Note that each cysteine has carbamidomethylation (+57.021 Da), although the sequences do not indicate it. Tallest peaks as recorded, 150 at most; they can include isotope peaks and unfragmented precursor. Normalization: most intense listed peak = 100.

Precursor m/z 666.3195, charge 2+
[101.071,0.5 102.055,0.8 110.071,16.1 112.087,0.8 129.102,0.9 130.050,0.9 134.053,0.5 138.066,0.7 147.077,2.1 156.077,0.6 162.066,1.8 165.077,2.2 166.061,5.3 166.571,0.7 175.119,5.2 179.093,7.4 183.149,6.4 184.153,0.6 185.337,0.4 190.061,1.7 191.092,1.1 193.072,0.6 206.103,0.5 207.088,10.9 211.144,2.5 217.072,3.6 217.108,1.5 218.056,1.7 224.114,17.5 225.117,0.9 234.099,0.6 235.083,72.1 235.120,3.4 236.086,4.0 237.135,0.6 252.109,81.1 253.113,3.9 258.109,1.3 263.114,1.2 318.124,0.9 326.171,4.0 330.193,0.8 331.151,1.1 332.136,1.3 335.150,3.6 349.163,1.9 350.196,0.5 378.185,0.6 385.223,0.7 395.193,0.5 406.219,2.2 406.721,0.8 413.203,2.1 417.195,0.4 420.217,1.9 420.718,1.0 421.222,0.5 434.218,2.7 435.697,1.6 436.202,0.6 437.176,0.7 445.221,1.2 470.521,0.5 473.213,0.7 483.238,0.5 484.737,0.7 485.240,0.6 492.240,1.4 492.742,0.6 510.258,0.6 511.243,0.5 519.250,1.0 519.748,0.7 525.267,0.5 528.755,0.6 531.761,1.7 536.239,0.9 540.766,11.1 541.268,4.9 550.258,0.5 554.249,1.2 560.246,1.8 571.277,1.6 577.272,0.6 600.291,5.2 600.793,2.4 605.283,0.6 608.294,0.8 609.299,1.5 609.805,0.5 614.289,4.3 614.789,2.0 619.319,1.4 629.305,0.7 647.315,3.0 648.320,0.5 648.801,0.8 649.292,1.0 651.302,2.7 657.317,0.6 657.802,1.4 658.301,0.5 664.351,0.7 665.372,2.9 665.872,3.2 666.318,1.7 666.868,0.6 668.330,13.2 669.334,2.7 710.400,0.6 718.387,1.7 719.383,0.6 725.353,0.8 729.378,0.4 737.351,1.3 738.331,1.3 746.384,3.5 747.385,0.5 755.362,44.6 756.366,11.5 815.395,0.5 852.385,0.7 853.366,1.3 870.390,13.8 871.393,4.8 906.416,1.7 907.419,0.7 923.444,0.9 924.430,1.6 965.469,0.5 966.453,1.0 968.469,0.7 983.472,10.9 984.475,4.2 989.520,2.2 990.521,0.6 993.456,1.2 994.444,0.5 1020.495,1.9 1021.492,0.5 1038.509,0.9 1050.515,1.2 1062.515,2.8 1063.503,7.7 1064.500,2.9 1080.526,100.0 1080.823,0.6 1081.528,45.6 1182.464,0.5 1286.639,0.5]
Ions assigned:
  175.119 y1
  335.150 y2
  434.218 y3
  571.277 y4
  668.330 y5
  755.362 y6
  378.185 y6(2+)
  870.390 y7
  435.697 y7(2+)
  983.472 y8
  492.240 y8(2+)
  1080.526 y9
  540.766 y9(2+)
  609.299 y10(2+)
  252.109 b2
  349.163 b3
  577.272 b5
  318.124 y2-NH3
  417.195 y3-NH3
  554.249 y4-NH3
  651.302 y5-NH3
  737.351 y6-H2O
  738.331 y6-NH3
  852.385 y7-H2O
  853.366 y7-NH3
  965.469 y8-H2O
  966.453 y8-NH3
  483.238 y8-H2O(2+)
  1062.515 y9-H2O
  1063.503 y9-NH3
  531.761 y9-H2O(2+)
  600.291 y10-H2O(2+)
  234.099 b2-H2O
  235.083 b2-NH3
  331.151 b3-H2O
  332.136 b3-NH3
  445.221 b4-NH3
  560.246 b5-NH3
  224.114 a2
  657.317 precursor-H2O(2+)
  657.802 precursor-NH3(2+)
  666.318 precursor(2+)
  183.149 internal PL-CO
  211.144 internal PL
  235.120 internal HP
  237.135 internal HV
  326.171 internal PLD
  413.203 internal PLDS
  421.222 internal SPHV
  437.176 internal DSPH
  510.258 internal PLDSP
  647.315 internal PLDSPH
  110.071 Imm-H
  112.087 Imm-R-NH3
  184.153 internal PL-CO M+1
  225.117 a2 M+1
  236.086 b2-NH3 M+1
  253.113 b2 M+1
  436.202 y7(2+) M+1
  492.742 y8(2+) M+1
  541.268 y9(2+) M+1
  600.793 y10-H2O(2+) M+1
  609.805 y10(2+) M+1
  648.320 internal PLDSPH M+1
  658.301 precursor-NH3(2+) M+1
  669.334 y5 M+1
  756.366 y6 M+1
  871.393 y7 M+1
  984.475 y8 M+1
  1064.500 y9-NH3 M+1
  1081.528 y9 M+1
Best hit: NHPLDSPHVCR, probability 0.99
Modified residues: only the fixed ones | Formula: C55H86N20O17S | Theoretical neutral mass: 1330.6201 Da | Mass error: +3.3 ppm | Intensity explained: 84% | Bonds covered: 10 of 10 | Protein's organism: Homo sapiens | Measured neutral mass: 1330.624 Da

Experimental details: Species sampled: Homo sapiens. Precursor fragmentation: HCD.